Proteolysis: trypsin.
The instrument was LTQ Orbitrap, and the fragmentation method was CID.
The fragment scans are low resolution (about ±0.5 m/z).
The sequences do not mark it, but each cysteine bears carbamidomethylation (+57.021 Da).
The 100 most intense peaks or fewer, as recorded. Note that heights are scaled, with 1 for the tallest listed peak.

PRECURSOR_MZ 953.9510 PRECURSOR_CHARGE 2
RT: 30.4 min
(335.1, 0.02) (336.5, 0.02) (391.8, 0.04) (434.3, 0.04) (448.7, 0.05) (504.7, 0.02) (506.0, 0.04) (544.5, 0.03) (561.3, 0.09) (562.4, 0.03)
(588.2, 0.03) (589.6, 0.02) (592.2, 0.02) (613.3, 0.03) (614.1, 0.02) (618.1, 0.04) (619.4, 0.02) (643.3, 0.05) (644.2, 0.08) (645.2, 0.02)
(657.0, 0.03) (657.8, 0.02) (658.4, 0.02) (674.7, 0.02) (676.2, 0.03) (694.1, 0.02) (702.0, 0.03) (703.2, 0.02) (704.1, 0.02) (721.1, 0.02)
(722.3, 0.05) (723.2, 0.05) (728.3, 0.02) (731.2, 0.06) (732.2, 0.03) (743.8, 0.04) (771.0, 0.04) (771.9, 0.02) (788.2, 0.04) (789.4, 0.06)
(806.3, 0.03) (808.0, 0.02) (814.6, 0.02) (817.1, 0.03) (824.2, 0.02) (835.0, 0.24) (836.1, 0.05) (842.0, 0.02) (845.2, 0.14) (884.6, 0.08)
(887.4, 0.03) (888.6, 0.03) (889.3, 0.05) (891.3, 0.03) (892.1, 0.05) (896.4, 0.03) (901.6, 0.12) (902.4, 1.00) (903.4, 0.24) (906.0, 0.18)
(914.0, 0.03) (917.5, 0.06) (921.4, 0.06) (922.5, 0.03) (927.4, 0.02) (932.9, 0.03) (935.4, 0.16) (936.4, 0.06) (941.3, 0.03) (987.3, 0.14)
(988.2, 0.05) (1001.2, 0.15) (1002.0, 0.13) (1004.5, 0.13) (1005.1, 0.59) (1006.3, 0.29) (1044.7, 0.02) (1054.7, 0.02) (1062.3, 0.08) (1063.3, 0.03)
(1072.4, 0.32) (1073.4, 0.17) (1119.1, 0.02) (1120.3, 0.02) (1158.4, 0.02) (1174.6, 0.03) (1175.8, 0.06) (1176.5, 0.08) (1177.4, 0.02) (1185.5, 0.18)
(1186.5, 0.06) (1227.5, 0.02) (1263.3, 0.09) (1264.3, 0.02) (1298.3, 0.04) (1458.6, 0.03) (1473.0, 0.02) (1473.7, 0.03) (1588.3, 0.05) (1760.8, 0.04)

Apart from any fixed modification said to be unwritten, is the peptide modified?
Yes, specifically oxidation on M1.

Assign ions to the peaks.
644.2 y(6)
731.2 y(7)
788.2 y(8)
845.2 y(9)
902.4 y(10)
1001.2 y(11)
1072.4 y(12)
1185.5 y(13)
1458.6 y(15)
835.0 b(7)
906.0 b(8)
1005.1 b(9)
1062.3 b(10)
1263.3 b(13)
1473.7 b(15)
1760.8 b(18)
817.1 b(7)-H2O
987.3 b(9)-H2O
1158.4 b(12)-H2O
694.1 a(6)
645.2 y(6) isotope
732.2 y(7) isotope
836.1 b(7) isotope
903.4 y(10) isotope
988.2 b(9)-H2O isotope
1006.3 b(9) isotope
1063.3 b(10) isotope
1073.4 y(12) isotope
1186.5 y(13) isotope
1264.3 b(13) isotope

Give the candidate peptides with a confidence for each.
1. M(+15.99)DADCIIAVGGGSPIDTAK - 99%

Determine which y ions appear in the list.
y6, y7, y8, y9, y10, y11, y12, y13 and y15.